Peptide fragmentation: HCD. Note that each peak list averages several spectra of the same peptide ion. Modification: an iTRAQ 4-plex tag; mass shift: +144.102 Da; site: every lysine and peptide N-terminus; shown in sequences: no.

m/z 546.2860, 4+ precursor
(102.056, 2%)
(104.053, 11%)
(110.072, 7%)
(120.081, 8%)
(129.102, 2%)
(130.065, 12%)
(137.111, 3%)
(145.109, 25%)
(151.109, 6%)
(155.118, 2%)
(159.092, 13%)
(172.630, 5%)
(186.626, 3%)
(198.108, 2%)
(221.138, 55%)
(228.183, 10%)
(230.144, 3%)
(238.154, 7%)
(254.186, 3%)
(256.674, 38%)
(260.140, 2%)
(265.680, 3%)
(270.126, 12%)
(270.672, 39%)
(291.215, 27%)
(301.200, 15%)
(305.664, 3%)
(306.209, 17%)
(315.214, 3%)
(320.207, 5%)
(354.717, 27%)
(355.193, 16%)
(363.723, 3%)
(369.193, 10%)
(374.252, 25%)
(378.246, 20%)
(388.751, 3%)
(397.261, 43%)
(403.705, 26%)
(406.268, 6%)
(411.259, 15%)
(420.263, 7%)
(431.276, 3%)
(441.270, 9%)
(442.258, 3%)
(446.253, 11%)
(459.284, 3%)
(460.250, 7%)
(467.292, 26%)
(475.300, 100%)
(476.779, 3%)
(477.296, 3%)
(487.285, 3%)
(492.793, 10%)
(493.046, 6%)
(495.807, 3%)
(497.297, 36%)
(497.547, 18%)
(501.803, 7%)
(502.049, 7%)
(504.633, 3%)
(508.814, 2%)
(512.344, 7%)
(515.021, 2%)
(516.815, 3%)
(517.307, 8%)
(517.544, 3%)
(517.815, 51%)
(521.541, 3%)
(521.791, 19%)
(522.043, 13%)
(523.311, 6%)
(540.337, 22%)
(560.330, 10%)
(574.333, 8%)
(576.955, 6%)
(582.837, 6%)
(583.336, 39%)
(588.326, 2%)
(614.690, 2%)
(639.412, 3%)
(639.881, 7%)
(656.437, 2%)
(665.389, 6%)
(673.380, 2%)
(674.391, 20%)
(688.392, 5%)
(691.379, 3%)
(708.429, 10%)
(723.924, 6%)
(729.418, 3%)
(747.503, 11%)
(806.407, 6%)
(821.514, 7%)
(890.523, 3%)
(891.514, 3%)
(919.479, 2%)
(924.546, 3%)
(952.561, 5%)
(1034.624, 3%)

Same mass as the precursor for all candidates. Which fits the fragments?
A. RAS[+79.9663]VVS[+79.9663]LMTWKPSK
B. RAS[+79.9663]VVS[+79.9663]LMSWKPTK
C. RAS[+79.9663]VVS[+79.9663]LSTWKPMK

A, RAS[+79.9663]VVS[+79.9663]LMTWKPSK. Compare the matched b and y ions: 15 for A, 10 for B and 8 for C.

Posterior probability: 99%
Annotated peaks:
104.053: imm M
145.109: intact tag
151.109: b(1)++
159.092: imm W
186.626: b(2)++
221.138: b(3)-H3PO4++
238.154: y(3)++
270.126: b(3)++
270.672: b(4)-H3PO4++
291.215: y(1)+
320.207: b(5)-H3PO4++
369.193: b(5)++
374.252: y(4)++
378.246: y(2)+
403.705: b(6)-H3PO4++
441.270: b(3)-H3PO4+
459.284: internal-WK
460.250: b(7)-H3PO4++
467.292: y(5)++
475.300: y(3)+
508.814: y(6)-H2O++
517.815: y(6)++
521.791: parent-H3PO4++++
522.043: parent-H3PO4++++ isotope
540.337: b(4)-H3PO4+
560.330: internal-TWK
574.333: y(7)-H2O++
583.336: y(7)++
639.412: b(5)-H3PO4+
639.881: y(8)++
674.391: y(9)-H3PO4++
691.379: internal-MTWK
723.924: y(10)-H3PO4++
747.503: y(4)+
806.407: b(6)-H3PO4+
1034.624: y(6)+